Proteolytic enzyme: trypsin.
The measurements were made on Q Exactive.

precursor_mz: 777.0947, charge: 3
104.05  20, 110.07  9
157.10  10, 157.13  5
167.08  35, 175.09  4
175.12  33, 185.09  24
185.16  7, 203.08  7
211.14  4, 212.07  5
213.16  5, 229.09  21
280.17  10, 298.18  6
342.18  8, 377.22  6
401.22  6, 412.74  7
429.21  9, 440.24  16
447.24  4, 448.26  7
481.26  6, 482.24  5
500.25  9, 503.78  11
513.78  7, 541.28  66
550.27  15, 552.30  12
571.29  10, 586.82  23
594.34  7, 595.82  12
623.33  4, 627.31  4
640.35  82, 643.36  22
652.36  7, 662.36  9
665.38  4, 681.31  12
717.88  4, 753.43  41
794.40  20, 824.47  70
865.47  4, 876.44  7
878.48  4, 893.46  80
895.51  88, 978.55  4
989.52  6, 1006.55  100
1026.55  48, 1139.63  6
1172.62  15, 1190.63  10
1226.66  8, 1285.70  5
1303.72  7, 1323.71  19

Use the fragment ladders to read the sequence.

Converting the precursor at m/z 777.0947 (3+) to neutral mass gives 2328.262 Da.

y fragments, read from the C-terminus, starting with one water and one proton (19.018):
y1 175.12: +156.10 = R
y3 440.24: +265.12 = a gap (could be H + Q, in either order)
y4 541.28: +101.04 = T
y5 640.35: +99.07 = V
y6 753.43: +113.08 = L/I
y7 824.47: +71.04 = A
y8 895.51: +71.04 = A
y9 1026.55: +131.04 = M
y10 1139.63: +113.08 = L/I
y11 1226.66: +87.03 = S
y12 1323.71: +97.05 = P
How far from the last y ion to MH+? 1005.56 = a stretch that the mass alone does not identify

b ions: N-terminus first, starting mass one proton (1.007):
b2 229.09: +228.08 = a gap (could be M + P, or N + N, in either order)
b3 342.18: +113.09 = L/I
b5 550.27: +208.09 = a gap (could be A + H, in either order)
b6 681.31: +131.04 = M
b7 794.40: +113.09 = L/I
b8 893.46: +99.06 = V
b9 1006.55: +113.09 = L/I
b11 1190.63: +184.08 = a gap (could be P + S, in either order)
b12 1303.72: +113.09 = L/I

From these steps alone: [228.08]L[208.09]MLVLPSLMAALVT[265.12]R. Mass does not tell L from I, so L stands for either.

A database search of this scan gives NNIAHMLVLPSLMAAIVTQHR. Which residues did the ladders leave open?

Gap 228.08 -> NN (228.086)
Gap 208.09 -> AH (208.096)
Gap 265.12 -> QH (265.117)
The peptide's calculated mass is 2328.256 Da.

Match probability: 0.99
Labelled peaks:
  175.12 y1
  440.24 y3
  541.28 y4
  640.35 y5
  753.43 y6
  377.22 y6 2+
  824.47 y7
  412.74 y7 2+
  895.51 y8
  448.26 y8 2+
  1026.55 y9
  513.78 y9 2+
  1139.63 y10
  1226.66 y11
  1323.71 y12
  662.36 y12 2+
  229.09 b2
  342.18 b3
  550.27 b5
  681.31 b6
  794.40 b7
  893.46 b8
  447.24 b8 2+
  1006.55 b9
  503.78 b9 2+
  552.30 b10 2+
  1190.63 b11
  595.82 b11 2+
  1303.72 b12
  652.36 b12 2+
  717.88 b13 2+
  623.33 y5-NH3
  878.48 y8-NH3
  212.07 b2-NH3
  876.44 b8-NH3
  989.52 b9-NH3
  1172.62 b11-H2O
  586.82 b11-H2O 2+
  1285.70 b12-H2O
  643.36 b12-H2O 2+
  865.47 a8
  978.55 a9
  157.10 int(PS-CO)
  167.08 int(PS-H2O)
  175.09 int(MA-CO)
  185.09 int(PS)
  185.16 int(LV-CO)
  203.08 int(MA)
  211.14 int(LP)
  213.16 int(LV)
  280.17 int(LPS-H2O)
  298.18 int(LPS)
  429.21 int(PSLM)
  481.26 int(HMLV)
  500.25 int(PSLMA)
  571.29 int(PSLMAA)
  104.05 imm(M)
  110.07 imm(H)